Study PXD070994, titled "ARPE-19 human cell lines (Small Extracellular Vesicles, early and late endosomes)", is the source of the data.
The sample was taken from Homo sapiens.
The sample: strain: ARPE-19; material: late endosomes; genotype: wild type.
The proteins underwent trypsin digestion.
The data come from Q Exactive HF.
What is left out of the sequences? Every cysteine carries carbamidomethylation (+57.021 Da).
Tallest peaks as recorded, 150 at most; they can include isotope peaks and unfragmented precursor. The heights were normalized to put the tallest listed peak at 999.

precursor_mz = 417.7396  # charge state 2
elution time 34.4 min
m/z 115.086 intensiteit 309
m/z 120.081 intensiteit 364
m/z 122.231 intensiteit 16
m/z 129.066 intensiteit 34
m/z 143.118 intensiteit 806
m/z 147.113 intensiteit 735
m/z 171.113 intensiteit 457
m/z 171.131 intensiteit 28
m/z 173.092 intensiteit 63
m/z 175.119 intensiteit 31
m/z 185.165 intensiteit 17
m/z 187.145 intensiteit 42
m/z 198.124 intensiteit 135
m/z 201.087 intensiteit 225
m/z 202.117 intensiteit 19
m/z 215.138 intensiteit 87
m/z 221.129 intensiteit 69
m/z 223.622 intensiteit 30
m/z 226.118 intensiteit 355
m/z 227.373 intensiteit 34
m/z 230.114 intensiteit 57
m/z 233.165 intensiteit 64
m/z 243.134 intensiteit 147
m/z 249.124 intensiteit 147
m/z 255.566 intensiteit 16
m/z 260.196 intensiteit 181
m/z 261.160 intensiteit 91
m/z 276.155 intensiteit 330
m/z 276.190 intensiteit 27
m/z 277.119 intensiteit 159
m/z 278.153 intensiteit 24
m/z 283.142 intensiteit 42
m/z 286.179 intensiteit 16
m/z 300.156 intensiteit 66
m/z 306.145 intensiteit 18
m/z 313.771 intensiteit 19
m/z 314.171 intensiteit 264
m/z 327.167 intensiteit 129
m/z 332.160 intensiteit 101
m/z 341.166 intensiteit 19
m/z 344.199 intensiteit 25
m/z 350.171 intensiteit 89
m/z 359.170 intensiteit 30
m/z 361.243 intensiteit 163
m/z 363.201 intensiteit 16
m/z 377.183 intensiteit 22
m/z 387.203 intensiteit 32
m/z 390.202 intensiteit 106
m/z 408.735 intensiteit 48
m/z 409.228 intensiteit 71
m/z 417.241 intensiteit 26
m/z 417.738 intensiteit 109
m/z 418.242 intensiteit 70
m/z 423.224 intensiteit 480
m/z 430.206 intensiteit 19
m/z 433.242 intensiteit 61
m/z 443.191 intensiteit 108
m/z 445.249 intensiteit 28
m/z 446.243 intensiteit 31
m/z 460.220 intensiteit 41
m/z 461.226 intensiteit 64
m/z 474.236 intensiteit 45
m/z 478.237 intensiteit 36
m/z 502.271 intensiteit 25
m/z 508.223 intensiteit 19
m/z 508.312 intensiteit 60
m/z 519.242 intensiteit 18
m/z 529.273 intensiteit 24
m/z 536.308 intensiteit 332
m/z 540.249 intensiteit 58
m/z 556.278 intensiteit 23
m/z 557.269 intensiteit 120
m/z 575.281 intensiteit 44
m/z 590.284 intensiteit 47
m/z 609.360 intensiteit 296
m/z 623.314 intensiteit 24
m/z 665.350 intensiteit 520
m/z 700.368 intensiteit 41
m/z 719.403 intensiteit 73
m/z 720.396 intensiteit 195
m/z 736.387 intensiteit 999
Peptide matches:
- PQTFTLK 0.95
Modifications: none
Explained intensity: 33%
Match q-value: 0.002
Protein: Integrin beta-1 (ITGB1, P05556)
Position in protein: 128-134
Precursor neutral mass: 833.465 Da
Specificity: one end was not made by the enzyme
Residues whose order the peaks leave open: P1-Q2
Interpreted peaks: F immonium = 120.081; y1 = 147.113; a2 = 198.124; b2 = 226.118; y2 = 260.196; b3 = 327.167; internal TFT-H2O = 332.160; internal TFT = 350.171; internal QTF-H2O = 359.170; y3 = 361.243; internal QTF = 377.183; precursor-H2O++ = 408.735; precursor-NH3++ = 409.228; precursor++ = 417.738; precursor++ 13C = 418.242; a4 = 446.243; b4 = 474.236; y4 = 508.312; b5-H2O = 557.269; b5 = 575.281; y5 = 609.360; y6-H2O = 719.403; y6-NH3 = 720.396